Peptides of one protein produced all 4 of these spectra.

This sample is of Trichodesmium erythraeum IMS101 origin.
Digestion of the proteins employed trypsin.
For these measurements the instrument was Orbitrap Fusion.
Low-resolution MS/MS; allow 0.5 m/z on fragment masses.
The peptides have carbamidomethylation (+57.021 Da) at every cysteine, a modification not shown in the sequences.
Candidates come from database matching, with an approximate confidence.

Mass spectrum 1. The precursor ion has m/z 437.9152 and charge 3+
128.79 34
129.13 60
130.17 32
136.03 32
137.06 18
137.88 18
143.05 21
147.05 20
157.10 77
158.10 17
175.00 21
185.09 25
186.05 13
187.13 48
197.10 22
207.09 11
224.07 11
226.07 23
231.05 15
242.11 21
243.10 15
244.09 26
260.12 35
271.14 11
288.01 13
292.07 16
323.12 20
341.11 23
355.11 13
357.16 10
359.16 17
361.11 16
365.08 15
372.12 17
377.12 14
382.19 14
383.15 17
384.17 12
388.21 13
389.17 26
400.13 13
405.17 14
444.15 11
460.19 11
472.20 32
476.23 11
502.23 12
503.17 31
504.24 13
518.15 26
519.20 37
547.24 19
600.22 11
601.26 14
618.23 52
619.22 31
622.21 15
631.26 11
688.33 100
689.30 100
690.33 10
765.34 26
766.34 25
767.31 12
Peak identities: 129.13 (y(1)-H2O); 147.05 (y(1)); 157.10 (b(3)²⁺); 224.07 (b(2)-H2O); 242.11 (b(2)); 260.12 (y(2)); 382.19 (b(4)-H2O); 383.15 (y(6)²⁺ or b(4)-NH3); 388.21 (y(3)); 400.13 (b(4)); 405.17 (b(7)²⁺); 503.17 (y(4)); 504.24 (y(4) 13C); 547.24 (b(5)); 618.23 (y(5)); 765.34 (y(6))
Match: KIASFFDDKIK
Confidence: confident

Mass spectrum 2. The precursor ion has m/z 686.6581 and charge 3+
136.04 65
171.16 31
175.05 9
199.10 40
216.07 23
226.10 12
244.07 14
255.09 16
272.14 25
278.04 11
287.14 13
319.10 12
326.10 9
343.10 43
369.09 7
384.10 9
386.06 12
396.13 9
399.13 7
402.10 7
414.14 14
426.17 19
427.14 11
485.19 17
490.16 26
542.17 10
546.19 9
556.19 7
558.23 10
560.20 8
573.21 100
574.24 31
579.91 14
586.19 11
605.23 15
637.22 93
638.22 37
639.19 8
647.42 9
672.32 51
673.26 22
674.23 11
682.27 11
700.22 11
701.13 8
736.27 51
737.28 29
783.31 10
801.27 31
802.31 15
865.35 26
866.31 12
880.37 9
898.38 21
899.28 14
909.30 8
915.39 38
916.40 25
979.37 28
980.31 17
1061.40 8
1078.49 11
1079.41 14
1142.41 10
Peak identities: 136.04 (Y immonium); 171.16 (a(2)); 175.05 (y(1)); 199.10 (b(2)); 255.09 (y(2)-NH3); 272.14 (y(2)); 319.10 (y(5)²⁺); 326.10 (y(3)-NH3); 343.10 (y(3)); 369.09 (y(6)²⁺); 396.13 (b(4)-H2O); 399.13 (b(9)-H2O²⁺); 414.14 (b(4)); 485.19 (b(5)); 490.16 (y(4)); 558.23 (a(6)); 586.19 (b(6)); 637.22 (y(5)); 638.22 (y(5) 13C); 736.27 (y(6)); 737.28 (y(6) 13C); 865.35 (y(7)); 866.31 (y(7) 13C); 898.38 (b(10)-H2O); 899.28 (b(10)-H2O 13C); 979.37 (y(8)); 980.31 (y(8) 13C); 1061.40 (b(11)-H2O); 1079.41 (b(11)); 1142.41 (y(9))
Match: VVSQATGDGTYNEVFM[Oxidation]APR
Confidence: confident

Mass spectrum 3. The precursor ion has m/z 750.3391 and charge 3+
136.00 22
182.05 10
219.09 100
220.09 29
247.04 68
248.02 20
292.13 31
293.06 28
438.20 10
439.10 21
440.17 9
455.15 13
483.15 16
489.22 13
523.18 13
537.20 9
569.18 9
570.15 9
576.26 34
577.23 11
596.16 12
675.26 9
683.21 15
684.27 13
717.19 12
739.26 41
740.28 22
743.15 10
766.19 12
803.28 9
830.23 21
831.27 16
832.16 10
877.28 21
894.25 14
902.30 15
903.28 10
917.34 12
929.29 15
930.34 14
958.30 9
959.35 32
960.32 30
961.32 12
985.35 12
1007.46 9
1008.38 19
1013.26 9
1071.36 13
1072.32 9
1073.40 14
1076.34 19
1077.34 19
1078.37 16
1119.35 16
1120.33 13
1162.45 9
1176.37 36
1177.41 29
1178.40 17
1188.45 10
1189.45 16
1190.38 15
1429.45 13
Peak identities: 136.00 (Y immonium); 219.09 (a(2)); 247.04 (b(2)); 439.10 (b(8)²⁺); 455.15 (a(4)); 483.15 (b(4)); 489.22 (y(4)); 537.20 (b(10)²⁺); 576.26 (y(5)); 577.23 (y(5) 13C); 596.16 (b(5)); 683.21 (b(6)); 739.26 (y(6)); 740.28 (y(6) 13C); 877.28 (b(8)); 902.30 (y(7)); 903.28 (y(7) 13C); 959.35 (y(8)); 1073.40 (b(10)); 1119.35 (y(9)); 1120.33 (y(9) 13C); 1176.37 (y(10)); 1177.41 (y(10) 13C); 1429.45 (y(13))
Match: DMVHISHGPVGCGYYSWAGR
Confidence: confident

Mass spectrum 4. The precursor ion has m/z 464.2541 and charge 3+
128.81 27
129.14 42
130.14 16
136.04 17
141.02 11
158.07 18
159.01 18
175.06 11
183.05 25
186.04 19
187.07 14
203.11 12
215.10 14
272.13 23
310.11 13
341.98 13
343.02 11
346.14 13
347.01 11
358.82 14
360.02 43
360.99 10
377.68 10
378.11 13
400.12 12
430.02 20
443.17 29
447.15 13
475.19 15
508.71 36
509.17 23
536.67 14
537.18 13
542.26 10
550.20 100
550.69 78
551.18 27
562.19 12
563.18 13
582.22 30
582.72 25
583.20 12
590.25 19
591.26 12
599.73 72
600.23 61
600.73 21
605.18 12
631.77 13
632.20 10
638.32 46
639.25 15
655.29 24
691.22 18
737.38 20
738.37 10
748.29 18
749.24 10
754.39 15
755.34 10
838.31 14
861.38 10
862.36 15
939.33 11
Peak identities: 158.07 (y(1)-NH3); 175.06 (y(1)); 272.13 (y(2)); 378.11 (y(7)²⁺); 443.17 (y(8)²⁺); 508.71 (y(9)²⁺); 582.22 (y(10)²⁺); 599.73 (b(11)-H2O²⁺); 631.77 (y(11)²⁺); 655.29 (y(6)); 754.39 (y(7))
Match: KVM[Oxidation]MMVGGLRPR
Confidence: fairly confident
Next best: KVMM[Oxidation]MVGGLRPR (doubtful)

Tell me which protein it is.
Nitrogenase protein alpha chain (nifD, O84929).

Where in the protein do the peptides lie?
DMVHISHGPVGCGYYSWAGR (75-94), VVSQATGDGTYNEVFMAPR (251-269), KIASFFDDKIK (313-323), KVMMMVGGLRPR (352-363).

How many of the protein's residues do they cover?
13% (62 of 485 residues).